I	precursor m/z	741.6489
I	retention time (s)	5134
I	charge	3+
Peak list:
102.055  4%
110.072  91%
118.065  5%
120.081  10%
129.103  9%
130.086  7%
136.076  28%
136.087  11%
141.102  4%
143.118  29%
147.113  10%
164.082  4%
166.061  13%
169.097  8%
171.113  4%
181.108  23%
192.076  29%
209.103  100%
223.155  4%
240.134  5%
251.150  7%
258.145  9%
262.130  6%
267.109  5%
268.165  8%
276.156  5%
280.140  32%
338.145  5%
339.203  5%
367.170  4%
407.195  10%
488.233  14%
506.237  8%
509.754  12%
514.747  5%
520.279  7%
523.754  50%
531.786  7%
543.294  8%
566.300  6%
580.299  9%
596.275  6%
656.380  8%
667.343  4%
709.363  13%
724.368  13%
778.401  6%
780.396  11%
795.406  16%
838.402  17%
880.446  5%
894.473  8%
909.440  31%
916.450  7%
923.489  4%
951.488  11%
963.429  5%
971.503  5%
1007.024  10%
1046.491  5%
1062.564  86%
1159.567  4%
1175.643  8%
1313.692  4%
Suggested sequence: GIYDDQEEYFHDMAQAYK
ID confidence: 60%
Peaks accounted for:
m/z 102.06: E immonium
m/z 110.07: H immonium
m/z 120.08: F immonium
m/z 129.10: y1-H2O
m/z 130.09: y1-NH3
m/z 136.08: Y immonium
m/z 143.12: a2
m/z 147.11: y1
m/z 171.11: b2
m/z 580.30: y5
m/z 963.43: y8

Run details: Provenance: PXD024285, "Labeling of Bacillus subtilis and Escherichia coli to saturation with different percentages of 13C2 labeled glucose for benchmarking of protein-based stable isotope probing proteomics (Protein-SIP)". The study covers Escherichia coli and Bacillus subtilis subsp. subtilis 6051-HGW. Recorded for this sample: strain: ATCC 6051; material: cells; medium: Bacillus minimal medium with glucose; treatment: glucose-2-13C labeling; dose: 0% 13C2 glucose (natural abundance). The sample was digested using trypsin. Instrument: Q Exactive Plus (fragmentation by HCD).